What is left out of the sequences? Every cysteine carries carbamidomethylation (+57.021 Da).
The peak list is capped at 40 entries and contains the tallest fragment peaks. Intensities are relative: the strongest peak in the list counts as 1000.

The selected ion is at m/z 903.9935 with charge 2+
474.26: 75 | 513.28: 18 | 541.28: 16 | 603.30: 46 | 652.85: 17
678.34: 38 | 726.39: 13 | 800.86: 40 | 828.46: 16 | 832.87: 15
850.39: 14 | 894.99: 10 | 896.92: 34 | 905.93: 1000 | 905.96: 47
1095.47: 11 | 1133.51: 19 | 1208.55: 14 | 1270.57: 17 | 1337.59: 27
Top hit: EIIFPEHIPLSEVQR (about even)
Measured neutral mass: 1805.972 Da
What each peak is:
474.26: 75 none | 513.28: 18 y4-H2O | 541.28: 16 none | 603.30: 46 none | 652.85: 17 y11++
678.34: 38 none | 726.39: 13 y12++ | 800.86: 40 none | 828.46: 16 y7 | 832.87: 15 none
850.39: 14 none | 894.99: 10 p-H2O++ | 896.92: 34 none | 905.93: 1000 none | 905.96: 47 none
1095.47: 11 none | 1133.51: 19 none | 1208.55: 14 none | 1270.57: 17 none | 1337.59: 27 none

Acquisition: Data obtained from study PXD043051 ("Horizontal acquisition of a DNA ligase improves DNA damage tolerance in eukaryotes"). The sample analysed here came from Adineta vaga. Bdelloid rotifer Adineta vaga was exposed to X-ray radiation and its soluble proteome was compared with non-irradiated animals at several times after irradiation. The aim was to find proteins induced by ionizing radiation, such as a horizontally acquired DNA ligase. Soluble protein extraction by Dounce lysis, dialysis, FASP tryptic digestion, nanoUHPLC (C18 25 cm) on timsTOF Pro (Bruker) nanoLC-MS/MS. Sample details: material: whole animal soluble protein extract. The peptides result from digestion with trypsin. Acquired on timsTOF Pro.